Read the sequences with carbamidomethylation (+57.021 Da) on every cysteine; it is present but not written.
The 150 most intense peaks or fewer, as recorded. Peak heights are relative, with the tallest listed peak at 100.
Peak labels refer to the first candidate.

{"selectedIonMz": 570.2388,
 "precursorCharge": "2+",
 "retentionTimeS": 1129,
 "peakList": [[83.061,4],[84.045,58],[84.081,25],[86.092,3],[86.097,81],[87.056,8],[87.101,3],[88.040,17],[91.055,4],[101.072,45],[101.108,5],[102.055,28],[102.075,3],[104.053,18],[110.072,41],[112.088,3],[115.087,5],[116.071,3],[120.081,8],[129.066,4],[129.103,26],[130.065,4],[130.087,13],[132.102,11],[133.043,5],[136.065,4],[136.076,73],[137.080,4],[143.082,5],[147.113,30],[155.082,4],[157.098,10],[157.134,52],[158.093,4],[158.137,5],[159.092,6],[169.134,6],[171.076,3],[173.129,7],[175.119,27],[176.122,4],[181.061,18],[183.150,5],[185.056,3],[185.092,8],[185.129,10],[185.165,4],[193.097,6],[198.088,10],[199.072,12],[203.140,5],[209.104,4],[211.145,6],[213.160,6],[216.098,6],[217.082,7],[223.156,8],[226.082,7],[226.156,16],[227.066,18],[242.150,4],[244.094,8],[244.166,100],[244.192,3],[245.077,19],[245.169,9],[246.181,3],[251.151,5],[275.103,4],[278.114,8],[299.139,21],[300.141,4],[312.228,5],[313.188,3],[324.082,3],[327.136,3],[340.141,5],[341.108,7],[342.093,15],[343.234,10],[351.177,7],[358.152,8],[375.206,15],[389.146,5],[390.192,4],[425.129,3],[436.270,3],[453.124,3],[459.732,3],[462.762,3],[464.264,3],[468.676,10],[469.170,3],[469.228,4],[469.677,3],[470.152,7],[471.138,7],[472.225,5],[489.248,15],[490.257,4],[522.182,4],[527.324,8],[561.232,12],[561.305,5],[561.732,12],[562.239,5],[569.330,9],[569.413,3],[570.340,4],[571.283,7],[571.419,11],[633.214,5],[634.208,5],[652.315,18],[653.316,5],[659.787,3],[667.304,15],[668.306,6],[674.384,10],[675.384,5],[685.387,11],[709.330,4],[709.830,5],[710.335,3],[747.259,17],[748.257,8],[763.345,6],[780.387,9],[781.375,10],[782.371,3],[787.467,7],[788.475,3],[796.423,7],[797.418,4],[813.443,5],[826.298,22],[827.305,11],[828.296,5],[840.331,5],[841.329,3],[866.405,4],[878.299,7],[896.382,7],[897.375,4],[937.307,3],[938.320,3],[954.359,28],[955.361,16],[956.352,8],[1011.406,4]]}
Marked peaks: y2 at 244.166; imm Y at 136.076; imm E-H2O at 84.045; a1 at 101.072; y1 at 147.113; imm E at 102.055; y1-H2O at 129.103; imm K-NH3 at 84.081; imm M at 104.053; b2-NH3 at 227.066; y5 at 652.315; b6-H2O at 747.259; imm D at 88.040; y2-H2O at 226.156; y3 at 375.206; b3-NH3 at 342.093; y4 at 489.248; y1-NH3 at 130.087; p-H2O++ at 561.232; p-H2O++ iso1 at 561.732; y2 iso1 at 245.169; imm N at 87.056; b6-H2O iso1 at 748.257; b2 at 244.094; b4-NH3 at 471.138; b2-H2O at 226.082; b4-H2O at 470.152; y7 at 896.382; b7-H2O at 878.299; b3-H2O at 341.108; a2 at 216.098; y6-H2O at 763.345; y5 iso1 at 653.316; b5-H2O at 633.214; y4-NH3 at 472.225; imm K at 101.108; DEYN internal at 522.182; y8 at 1011.406; imm Y iso1 at 137.080; a1 iso1 at 102.075
Match: QDDEYNMPK - 99%
Modified residues: none | Chemical formula: C47H70N12O19S | Monoisotopic mass: 1138.4601 Da | Precursor mass error: +2.6 ppm | Share of listed intensity explained: 44% | Bond coverage: 7 of 8 | Precursor neutral mass: 1138.463 Da | Stretches of unproven order: D3-E4
Probably co-isolated: AAAHILAVSER (2+), giving b2 at 143.082; y1 at 175.119; b4 at 351.177; b5 at 464.264; y6 at 674.384; y7 at 787.467

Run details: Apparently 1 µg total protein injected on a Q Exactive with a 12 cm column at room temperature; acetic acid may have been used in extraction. Cleavage enzyme: trypsin. The fragments were produced by HCD.